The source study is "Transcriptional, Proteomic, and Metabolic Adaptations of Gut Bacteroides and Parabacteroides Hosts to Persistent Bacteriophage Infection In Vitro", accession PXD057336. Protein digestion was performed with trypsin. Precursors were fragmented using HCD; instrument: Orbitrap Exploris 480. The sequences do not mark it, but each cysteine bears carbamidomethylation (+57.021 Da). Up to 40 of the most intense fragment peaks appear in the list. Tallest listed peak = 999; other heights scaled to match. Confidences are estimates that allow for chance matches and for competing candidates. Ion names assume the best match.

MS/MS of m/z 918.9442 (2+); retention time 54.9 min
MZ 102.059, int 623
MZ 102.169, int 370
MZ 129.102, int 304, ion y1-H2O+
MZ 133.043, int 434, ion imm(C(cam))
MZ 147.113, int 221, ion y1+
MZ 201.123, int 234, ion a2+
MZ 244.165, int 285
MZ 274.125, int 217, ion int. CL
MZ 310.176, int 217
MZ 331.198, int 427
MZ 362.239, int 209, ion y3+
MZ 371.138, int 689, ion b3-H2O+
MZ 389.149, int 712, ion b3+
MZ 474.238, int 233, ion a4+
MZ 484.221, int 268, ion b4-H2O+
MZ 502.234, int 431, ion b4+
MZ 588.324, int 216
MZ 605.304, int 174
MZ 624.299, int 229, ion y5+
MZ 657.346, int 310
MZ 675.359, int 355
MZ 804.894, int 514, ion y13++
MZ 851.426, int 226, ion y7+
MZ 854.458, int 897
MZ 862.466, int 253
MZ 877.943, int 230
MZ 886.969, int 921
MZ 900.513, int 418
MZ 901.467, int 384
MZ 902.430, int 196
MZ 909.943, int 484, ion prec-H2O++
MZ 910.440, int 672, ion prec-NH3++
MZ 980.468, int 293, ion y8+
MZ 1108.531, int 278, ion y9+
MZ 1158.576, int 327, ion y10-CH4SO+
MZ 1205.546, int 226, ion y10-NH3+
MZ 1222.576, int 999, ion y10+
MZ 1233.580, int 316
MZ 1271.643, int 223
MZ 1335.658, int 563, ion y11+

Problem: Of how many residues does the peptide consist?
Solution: Its length is 15 residues.

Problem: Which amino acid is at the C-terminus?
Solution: It is lysine (K).

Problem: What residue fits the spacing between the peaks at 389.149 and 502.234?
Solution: Subtraction gives 113.085, which matches the residue mass of leucine or isoleucine (L/I) (113.084).

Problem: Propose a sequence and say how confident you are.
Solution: EVCLLNQENIM(ox)DSKK
Reliability: 99%
Other contenders: none found

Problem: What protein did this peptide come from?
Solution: Elongation factor Ts (tsf, A0A412XYZ8, Bacteroides intestinalis), residues 290 to 304.

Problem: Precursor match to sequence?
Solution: That is an error of -1.0 ppm, since the calculated m/z is 918.9451.

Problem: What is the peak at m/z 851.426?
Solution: For m/z 851.426, the assignment is y7+: the last 7 residues (NIMDSKK), charge 1+.

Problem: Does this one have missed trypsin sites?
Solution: 1 (after K14).